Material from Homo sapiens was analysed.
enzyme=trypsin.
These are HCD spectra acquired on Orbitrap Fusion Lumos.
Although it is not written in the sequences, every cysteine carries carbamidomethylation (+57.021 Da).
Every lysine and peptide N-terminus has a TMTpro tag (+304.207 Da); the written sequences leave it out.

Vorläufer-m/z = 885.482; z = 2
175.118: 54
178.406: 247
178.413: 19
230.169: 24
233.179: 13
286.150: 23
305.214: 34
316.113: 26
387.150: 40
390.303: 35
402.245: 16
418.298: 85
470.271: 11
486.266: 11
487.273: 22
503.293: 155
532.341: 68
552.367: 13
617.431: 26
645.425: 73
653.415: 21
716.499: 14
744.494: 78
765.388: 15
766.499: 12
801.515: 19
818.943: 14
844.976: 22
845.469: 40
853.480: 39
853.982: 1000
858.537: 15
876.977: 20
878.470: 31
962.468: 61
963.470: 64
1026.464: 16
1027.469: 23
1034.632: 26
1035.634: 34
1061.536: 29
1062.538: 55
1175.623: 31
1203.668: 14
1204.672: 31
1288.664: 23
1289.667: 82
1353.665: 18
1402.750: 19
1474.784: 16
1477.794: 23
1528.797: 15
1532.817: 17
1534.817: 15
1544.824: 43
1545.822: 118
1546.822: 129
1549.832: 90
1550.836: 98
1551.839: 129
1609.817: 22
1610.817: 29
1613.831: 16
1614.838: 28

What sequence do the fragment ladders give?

The precursor's neutral mass is 1768.949 Da, given m/z 885.482 and charge 2+.

y series, read from the C-terminus, beginning at water plus a proton (19.018):
y1 175.118: +156.100 = R
y3 402.245: +227.127 = a gap, perhaps A + R, or L/I + N, or Q + V
y4 503.293: +101.048 = T
y6 765.388: +262.095 = a gap, perhaps D + F, or M + M
y ion 1026.464: +261.076 = a gap, perhaps C(+57.02) + T, or M(+15.99) + N
From the final y ion to the whole peptide (MH+): 743.49 = a gap, left open

b ions in order from the N-terminus, measured from a proton (1.007):
b1 418.298: +417.291 = L/I with the terminal +304.21
b2 532.341: +114.043 = N
b3 645.425: +113.084 = L/I
b4 744.494: +99.069 = V
b5 801.515: +57.021 = G
b6 858.537: +57.022 = G

The complement of y 765.388 lies 147.04 from b 858.537: M(+15.99)

What the steps support is LNLVGGM[Oxidation][262.095 Da]T[227.127 Da]R; they leave the rest open. Each L may be isoleucine.

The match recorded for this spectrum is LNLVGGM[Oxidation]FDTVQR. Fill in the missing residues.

FD weighs 262.095, for the gap of 262.095.
VQ weighs 227.127, for the gap of 227.127.
Peptide mass: 1768.947 Da (calculated).

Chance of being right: 0.99
Fragment ions:
| m/z | ion |
|---|---|
| 175.118 | y1 |
| 402.245 | y3 |
| 503.293 | y4 |
| 765.388 | y6 |
| 1026.464 | y9 |
| 418.298 | b1 |
| 532.341 | b2 |
| 645.425 | b3 |
| 744.494 | b4 |
| 801.515 | b5 |
| 858.537 | b6 |
| 286.150 | y2-NH3 |
| 486.266 | y4-NH3 |
| 962.468 | y9-CH4SO |
| 1061.536 | y10-CH4SO |
| 1288.664 | y12-CH4SO |
| 1203.668 | b9-CH4SO |
| 390.303 | a1 |
| 617.431 | a3 |
| 716.499 | a4 |
| 853.480 | precursor-CH4SO++ |
| 305.214 | tag ion |
| 963.470 | y9-CH4SO iso1 |